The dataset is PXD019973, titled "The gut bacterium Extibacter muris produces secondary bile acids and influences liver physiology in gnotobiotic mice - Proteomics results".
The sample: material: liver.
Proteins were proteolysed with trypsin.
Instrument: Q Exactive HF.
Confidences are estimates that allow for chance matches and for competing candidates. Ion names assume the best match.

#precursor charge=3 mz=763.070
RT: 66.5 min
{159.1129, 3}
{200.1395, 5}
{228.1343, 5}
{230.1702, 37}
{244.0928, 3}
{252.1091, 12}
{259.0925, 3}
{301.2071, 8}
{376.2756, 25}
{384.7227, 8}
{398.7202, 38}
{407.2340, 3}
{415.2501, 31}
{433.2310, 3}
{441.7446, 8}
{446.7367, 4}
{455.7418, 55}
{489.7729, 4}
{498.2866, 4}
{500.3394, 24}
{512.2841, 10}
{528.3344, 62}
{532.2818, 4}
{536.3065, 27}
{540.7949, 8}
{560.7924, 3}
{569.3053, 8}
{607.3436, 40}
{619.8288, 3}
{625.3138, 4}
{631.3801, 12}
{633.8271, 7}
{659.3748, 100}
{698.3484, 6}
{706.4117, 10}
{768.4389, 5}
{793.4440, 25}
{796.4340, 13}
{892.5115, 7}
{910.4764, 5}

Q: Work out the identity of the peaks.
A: y1 376.28, y2 536.31, y3 607.34, y4 706.41, y5 793.44, y6 892.51, b1 301.21, b2 415.25, b3 528.33, b4 659.37, b5 796.43, b5++ 398.72, b6 910.48, b6++ 455.74, b7++ 512.28, b8++ 540.79, b9++ 569.31, b10++ 633.83, b11++ 698.35, b6-H2O++ 446.74, b8-NH3++ 532.28, b9-NH3++ 560.79, b10-NH3++ 625.31, a3 500.34, a4 631.38, a5 768.44, NL-CO internal 200.14, NL internal 228.13, GGE internal 244.09, HN internal 252.11, EE internal 259.09, intact tag 230.17

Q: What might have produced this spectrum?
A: [+229.1629]-ANLMHNLGGEEVSVAC[+57.0215]K[+229.1629] (99%)

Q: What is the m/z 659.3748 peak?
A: The peak at m/z 659.3748 comes from b4, that is, the first 4 residues (ANLM), charge 1+.

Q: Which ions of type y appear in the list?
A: y1, y2, y3, y4, y5 and y6.